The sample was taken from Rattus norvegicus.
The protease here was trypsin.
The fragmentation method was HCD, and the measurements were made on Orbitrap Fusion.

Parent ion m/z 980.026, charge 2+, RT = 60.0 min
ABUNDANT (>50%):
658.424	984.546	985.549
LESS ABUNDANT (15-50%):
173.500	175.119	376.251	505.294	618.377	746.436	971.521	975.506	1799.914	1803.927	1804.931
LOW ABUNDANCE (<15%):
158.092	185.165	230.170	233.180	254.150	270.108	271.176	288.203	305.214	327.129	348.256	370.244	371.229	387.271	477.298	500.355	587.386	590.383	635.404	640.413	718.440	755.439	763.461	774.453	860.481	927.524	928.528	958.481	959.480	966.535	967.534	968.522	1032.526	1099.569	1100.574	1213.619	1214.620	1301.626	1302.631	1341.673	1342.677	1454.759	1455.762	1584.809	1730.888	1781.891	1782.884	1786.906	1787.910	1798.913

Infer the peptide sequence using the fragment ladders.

Precursor m/z = 980.026, charge = 2+, neutral mass = 1958.037 Da.

From the C-terminus, the y series, with water plus one proton (19.018) as its origin:
y1 175.119: +156.101 = R
y2 288.203: +113.084 = L/I
y3 387.271: +99.068 = V
y4 500.355: +113.084 = L/I
y5 587.386: +87.031 = S
y6 658.424: +71.038 = A
y 927.524: +269.100 = a gap of unknown composition
y 984.546: +57.022 = G
y 1099.569: +115.023 = D
y 1213.619: +114.050 = N
y 1341.673: +128.054 = Q
y 1454.759: +113.086 = L/I
From the final y ion to the whole peptide (MH+): 504.29 = possibly A + E, after taking off the terminal +304.21

b series, read from the N-terminus, beginning at a proton (1.007):
b1 376.251: +375.244 = A with the terminal +304.21
b2 505.294: +129.043 = E
b3 618.377: +113.083 = L/I
b4 746.436: +128.059 = Q
b5 860.481: +114.045 = N
b6 975.506: +115.025 = D
b7 1032.526: +57.020 = G
b 1301.626: +269.100 = a gap of unknown composition

Together the steps give (tmtpro)-AELQNDG(269.100 Da)ASLVLR, with each open stretch written as its mass. Any L could be I.

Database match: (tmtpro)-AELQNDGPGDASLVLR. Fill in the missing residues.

269.100 = PGD (calculated 269.101)
Calculated mass 1958.039 Da; observed 1958.037 Da.

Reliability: confident
Fragment matches:
985.549 y10 isotope
984.546 y10
658.424 y6
505.294 b2
376.251 b1
975.506 b6
175.119 y1
618.377 b3
746.436 b4
971.521 parent-NH3^2+
348.256 a1
305.214 intact tag
288.203 y2
1032.526 b7
477.298 a2
590.383 a3
1302.631 b10 isotope
860.481 b5
271.176 y2-NH3
1213.619 y12
927.524 y9
966.535 y10-H2O
387.271 y3
1301.626 b10
500.355 y4
1454.759 y14
270.108 int. DGP
158.092 y1-NH3
327.129 int. DGPG
718.440 a4
1341.673 y13
587.386 y5
371.229 int. ASLV
958.481 b6-NH3
640.413 y6-H2O
1099.569 y11
755.439 y7-H2O
370.244 y3-NH3